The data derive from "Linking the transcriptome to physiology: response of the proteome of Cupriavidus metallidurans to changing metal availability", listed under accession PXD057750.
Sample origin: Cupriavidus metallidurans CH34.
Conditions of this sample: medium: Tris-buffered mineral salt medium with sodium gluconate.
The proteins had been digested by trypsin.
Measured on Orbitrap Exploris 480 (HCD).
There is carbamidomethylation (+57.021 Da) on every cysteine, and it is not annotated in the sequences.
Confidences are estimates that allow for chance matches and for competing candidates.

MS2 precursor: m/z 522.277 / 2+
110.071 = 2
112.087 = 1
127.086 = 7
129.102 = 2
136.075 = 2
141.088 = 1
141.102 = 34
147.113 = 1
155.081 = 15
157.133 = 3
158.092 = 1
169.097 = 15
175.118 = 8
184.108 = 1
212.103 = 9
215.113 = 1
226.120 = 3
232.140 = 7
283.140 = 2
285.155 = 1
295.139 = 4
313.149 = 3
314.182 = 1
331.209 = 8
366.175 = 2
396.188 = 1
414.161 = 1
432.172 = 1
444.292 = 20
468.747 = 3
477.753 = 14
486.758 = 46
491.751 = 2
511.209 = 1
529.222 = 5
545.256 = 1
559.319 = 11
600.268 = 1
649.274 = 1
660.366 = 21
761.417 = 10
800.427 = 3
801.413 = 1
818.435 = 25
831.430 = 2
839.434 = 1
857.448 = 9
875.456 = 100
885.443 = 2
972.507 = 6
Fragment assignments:
y1	175.12
y2	232.14
y3	331.21
y4	444.29
y5	559.32
y6	660.37
y7	761.42
y8	818.44
y9	875.46
y10	972.51
y10(2+)	486.76
b2	169.10
b3	226.12
b4	283.14
y1-NH3	158.09
y2-NH3	215.11
y3-NH3	314.18
y8-H2O	800.43
y8-NH3	801.41
y9-H2O	857.45
y10-H2O(2+)	477.75
b5-H2O	366.18
a2	141.10
int PG-CO	127.09
int PG	155.08
int PGG	212.10
int PGGT	313.15
int PGGTTD	529.22
imm(R-NH3)	112.09
Sequences that fit:
  APGGTTDIVGR (prob. 99%)
Modified residues: none; Formula: C43H74N14O16; Calculated mass: 1042.5407 Da; Matched intensity: 92%; Backbone bonds with an ion: 10 of 10; Order not shown by the fragments: none